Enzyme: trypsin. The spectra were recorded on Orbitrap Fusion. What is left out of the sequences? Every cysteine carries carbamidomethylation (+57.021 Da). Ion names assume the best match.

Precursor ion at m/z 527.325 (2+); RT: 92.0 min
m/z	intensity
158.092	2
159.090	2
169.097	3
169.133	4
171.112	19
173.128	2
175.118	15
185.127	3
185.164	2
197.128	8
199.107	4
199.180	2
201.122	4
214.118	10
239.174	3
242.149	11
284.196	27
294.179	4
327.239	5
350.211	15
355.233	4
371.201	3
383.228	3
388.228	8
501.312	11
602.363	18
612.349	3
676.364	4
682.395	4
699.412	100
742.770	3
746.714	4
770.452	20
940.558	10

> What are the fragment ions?
y1-NH3	158.092
int. AP	169.097
b2	171.112
y1	175.118
int. LA	185.127
int. PT	199.107
int. AAA	214.118
int. GLA	242.149
b3	284.196
a4	327.239
y7++	350.211
b4	355.233
y4-NH3	371.201
int. LAPT	383.228
y4	388.228
y5	501.312
y6	602.363
y7-NH3	682.395
y7	699.412
y8	770.452
y10	940.558

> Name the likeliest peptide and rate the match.
  LGLAPTIAAAR, 99%

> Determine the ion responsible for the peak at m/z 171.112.
That peak, m/z 171.112, is b2: the first 2 residues (LG), charge 1+.

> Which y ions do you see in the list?
y1, y4, y5, y6, y7, y8 and y10.

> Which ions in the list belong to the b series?
b2, b3 and b4.

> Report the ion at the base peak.
m/z: 699.412 | Ion: y7 | Description: the last 7 residues (PTIAAAR), charge 1+